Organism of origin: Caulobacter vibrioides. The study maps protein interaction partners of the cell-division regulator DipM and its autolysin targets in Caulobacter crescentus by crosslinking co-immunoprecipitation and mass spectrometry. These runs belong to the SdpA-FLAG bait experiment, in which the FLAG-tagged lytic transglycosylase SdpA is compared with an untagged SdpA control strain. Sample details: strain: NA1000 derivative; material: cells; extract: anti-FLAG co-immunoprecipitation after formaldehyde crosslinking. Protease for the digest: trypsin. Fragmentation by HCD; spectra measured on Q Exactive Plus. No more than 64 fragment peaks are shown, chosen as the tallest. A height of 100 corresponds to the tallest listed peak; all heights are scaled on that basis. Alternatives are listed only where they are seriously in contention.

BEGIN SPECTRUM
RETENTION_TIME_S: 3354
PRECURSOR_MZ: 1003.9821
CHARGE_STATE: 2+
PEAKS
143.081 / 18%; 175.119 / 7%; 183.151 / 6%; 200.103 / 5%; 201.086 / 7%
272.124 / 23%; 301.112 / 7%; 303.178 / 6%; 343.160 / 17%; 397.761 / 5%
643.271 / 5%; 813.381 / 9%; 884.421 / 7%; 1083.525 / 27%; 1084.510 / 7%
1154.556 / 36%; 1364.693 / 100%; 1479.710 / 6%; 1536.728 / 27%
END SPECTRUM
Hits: {"AAEAQGDPIAAQAFYAEGAR": "99%"}
Formula: C87H131N25O30
Monoisotopic mass: 2005.9494 Da
Precursor error: +0.1 ppm
Cleavages seen: 12 of 19
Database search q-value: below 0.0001
Identified fragments: y13 (1364.693), y11 (1154.556), y10 (1083.525), y15 (1536.728), b3 (272.124), b2 (143.081), b4 (343.160), y7 (813.381), y8 (884.421), internal-QGD (301.112), internal-AE (201.086), y1 (175.119), y14 (1479.710), y3 (303.178), b7 (643.271), internal-AQ (200.103)